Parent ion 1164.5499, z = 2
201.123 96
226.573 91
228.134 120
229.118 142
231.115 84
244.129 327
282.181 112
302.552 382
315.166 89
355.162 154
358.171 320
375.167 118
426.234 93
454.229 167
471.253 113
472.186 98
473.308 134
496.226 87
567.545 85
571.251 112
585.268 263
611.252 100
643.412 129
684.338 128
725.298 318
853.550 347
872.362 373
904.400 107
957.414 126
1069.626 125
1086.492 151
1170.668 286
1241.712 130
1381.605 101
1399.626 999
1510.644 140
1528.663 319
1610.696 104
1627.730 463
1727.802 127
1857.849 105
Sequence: LNSGVMVVEPSETLFNDMMSK (secure)
Modified residues: none
Formula: C99H162N24O34S3
Share of listed intensity explained: 65%
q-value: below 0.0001
Protein's organism: Cajanus cajan
Precursor neutral mass: 2327.085 Da
Order not shown by the fragments: L1-N2, G4-V5, M6-V7, P10-E12, T13-L14, M18-K21
Labelled peaks: 228.134 (b2), 231.115 (internal-VM), 244.129 (internal-SGV), 315.166 (b3), 355.162 (b4-NH3), 358.171 (internal-NSGV), 375.167 (internal-SGVM), 454.229 (b5-NH3), 471.253 (b5), 496.226 (y4), 585.268 (b6-NH3), 611.252 (y5), 684.338 (b7-NH3), 725.298 (y6), 872.362 (y7), 1086.492 (y9), 1381.605 (y12-H2O), 1399.626 (y12), 1510.644 (y13-H2O), 1528.663 (y13), 1610.696 (y14-NH3), 1627.730 (y14), 1857.849 (y16)
Likely co-fragmented peptide: DILDTDGSSALATSEPLAVLVNK, 2+, precursor 1165.11. Ions: 229.118 (b2), 473.308 (y4), 643.412 (y6), 853.550 (y8), 1069.626 (y10), 1170.668 (y11), 1241.712 (y12)

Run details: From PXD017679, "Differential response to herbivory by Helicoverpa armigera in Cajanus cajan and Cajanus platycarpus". The sample originates from Cajanus cajan. Digest: trypsin. Mass spectrometer: Q Exactive HF.